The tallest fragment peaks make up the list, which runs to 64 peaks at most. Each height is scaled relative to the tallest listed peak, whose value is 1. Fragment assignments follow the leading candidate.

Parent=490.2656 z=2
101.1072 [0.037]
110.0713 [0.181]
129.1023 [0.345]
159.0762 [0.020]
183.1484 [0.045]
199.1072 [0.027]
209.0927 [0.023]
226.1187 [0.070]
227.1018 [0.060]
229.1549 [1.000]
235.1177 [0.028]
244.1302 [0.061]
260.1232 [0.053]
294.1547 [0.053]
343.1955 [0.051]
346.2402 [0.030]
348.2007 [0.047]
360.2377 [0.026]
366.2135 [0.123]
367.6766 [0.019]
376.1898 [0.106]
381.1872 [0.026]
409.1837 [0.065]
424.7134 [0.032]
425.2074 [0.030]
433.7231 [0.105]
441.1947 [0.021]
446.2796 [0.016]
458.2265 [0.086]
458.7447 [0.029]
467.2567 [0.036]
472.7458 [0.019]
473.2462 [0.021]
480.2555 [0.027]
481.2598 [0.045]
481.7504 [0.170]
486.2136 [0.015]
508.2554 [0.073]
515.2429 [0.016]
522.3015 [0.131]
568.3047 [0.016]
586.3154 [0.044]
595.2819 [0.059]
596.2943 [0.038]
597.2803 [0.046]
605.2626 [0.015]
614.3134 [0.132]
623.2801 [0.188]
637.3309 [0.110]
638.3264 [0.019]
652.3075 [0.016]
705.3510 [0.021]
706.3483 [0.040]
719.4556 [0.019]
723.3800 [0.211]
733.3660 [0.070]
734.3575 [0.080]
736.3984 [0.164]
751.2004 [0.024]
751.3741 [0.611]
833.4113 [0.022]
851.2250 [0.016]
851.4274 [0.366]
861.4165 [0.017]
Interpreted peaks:
ion	m/z
y2	229.15
y3	366.21
y5	522.30
y6	637.33
y7	736.40
y8	851.43
b2	244.13
b3	343.20
b4	458.23
b5	515.24
b6	614.31
b7	751.37
b7²⁺	376.19
b8²⁺	424.71
y3-H2O	348.20
y8-H2O	833.41
b2-H2O	226.12
b2-NH3	227.10
b4-NH3	441.19
b6-NH3	597.28
b7-H2O	733.37
b7-NH3²⁺	367.68
a1	101.11
a6	586.32
a7	723.38
p-H2O²⁺	481.26
p-NH3²⁺	481.75
internal HP	235.12
internal GVH	294.15
internal DGVH	409.18
immonium H	110.07
Top hit: KDVDGVHPI
Posterior probability: 0.99
Share of listed intensity explained: 73%
Backbone bonds with an ion: 8 of 8
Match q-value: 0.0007
Peptide ends: one end was not made by the enzyme
Order not fixed by the main ion series: none

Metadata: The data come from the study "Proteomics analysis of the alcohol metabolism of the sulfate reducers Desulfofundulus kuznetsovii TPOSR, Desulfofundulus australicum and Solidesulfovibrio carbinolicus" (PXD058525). Recorded for this sample: organism: Desulfofundulus kuznetsovii; strain: TPOSR; material: cells; genotype: wild type; treatment: electron donor: butanol; dose: 5 mM; medium: sulfate basal medium with cobalt and vitamin B12; time: mid-exponential phase; setting: 55 °C. Digestion enzyme: trypsin. Spectra were acquired by HCD fragmentation; the instrument was Orbitrap Exploris 480.